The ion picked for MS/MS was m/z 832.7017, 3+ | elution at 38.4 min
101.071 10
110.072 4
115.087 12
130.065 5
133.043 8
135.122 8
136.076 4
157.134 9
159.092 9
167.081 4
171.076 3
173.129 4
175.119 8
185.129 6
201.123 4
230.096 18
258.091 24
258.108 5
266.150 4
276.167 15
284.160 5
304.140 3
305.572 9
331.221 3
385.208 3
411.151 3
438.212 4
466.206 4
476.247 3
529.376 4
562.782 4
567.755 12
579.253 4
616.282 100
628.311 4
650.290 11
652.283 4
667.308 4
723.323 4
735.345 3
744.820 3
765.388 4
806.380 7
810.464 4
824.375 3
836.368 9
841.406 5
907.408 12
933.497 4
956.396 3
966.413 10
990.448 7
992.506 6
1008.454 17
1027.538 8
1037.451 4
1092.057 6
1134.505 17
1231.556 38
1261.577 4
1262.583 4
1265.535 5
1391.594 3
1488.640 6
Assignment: SPHGEAAWATPC[Carbamidomethyl]PPAC[Carbamidomethyl]AC[Carbamidomethyl]VAETR
Confidence: high
Next best: -
Mods: carbamidomethylation on C12, carbamidomethylation on C16 and carbamidomethylation on C18
Chemical formula: C104H158N32O34S3
Error: +2.1 ppm
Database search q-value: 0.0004
From protein: Chondroadherin-like protein (Chadl, E9Q7T7)
Residues the ladder does not order: S1-A6, C18-V19, A20-E21
Fragment matches: y1 = 175.119; y2 = 276.167; y4 = 476.247; y6 = 735.345; y7 = 806.380; y8 = 966.413; y9 = 1037.451; y10 = 1134.505; y10++ = 567.755; y11 = 1231.556; y11++ = 616.282; y12 = 1391.594; y13 = 1488.640; y13++ = 744.820; b6 = 579.253; b7 = 650.290; b8 = 836.368; b9 = 907.408; b10 = 1008.454; b12 = 1265.535; b2-H2O = 167.081; b3-H2O = 304.140; b10-H2O = 990.448; internal-PC[Carbamidomethyl]-CO = 230.096; internal-PC[Carbamidomethyl] = 258.091; internal-GEA = 258.108; internal-PPA = 266.150; Imm-H = 110.072; Imm-C(cam) = 133.043; Imm-W = 159.092

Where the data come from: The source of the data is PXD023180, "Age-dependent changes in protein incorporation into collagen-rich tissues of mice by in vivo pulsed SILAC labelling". The sample material stems from Mus musculus. The sample: treatment: pulsed SILAC heavy lysine diet. Enzyme: trypsin. Fragmented using HCD.